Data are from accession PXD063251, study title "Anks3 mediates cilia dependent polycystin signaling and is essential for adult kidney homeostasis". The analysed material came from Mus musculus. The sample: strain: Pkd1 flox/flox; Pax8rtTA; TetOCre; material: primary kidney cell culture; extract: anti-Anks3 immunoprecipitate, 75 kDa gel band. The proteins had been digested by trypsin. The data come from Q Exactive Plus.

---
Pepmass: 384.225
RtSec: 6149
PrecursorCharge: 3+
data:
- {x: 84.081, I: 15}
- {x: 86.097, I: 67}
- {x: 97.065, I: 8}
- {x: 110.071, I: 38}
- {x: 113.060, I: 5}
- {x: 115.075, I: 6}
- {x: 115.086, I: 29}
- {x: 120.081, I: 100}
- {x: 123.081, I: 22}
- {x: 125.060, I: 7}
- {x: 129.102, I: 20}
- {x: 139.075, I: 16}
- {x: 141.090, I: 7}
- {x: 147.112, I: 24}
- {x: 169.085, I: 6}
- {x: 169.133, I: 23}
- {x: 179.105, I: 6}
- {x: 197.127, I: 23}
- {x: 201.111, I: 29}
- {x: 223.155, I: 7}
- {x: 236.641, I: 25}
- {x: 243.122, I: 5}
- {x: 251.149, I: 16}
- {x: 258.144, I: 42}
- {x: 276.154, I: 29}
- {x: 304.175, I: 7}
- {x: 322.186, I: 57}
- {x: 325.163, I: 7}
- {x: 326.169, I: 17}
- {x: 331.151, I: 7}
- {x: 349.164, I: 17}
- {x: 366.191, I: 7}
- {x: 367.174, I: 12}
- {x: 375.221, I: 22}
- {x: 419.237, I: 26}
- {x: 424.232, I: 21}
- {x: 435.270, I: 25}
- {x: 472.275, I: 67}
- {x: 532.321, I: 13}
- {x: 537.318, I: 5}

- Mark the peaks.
  84.081  immonium K-NH3
86.097  immonium L/I
110.071  immonium H
120.081  immonium F
129.102  y1-H2O
147.112  y1
169.133  int PV-CO
197.127  int PV
223.155  int LH-CO
236.641  y4^2
251.149  int LH
258.144  y2-H2O
276.154  y2
304.175  b3-H2O
322.186  b3
326.169  int PVE
375.221  y3
435.270  b4
472.275  y4
532.321  b5

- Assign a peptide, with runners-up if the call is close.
  ALHIPFPVEK, 99%

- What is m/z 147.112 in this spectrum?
  It is y1 at m/z 147.112: the last residue (K), charge 1+.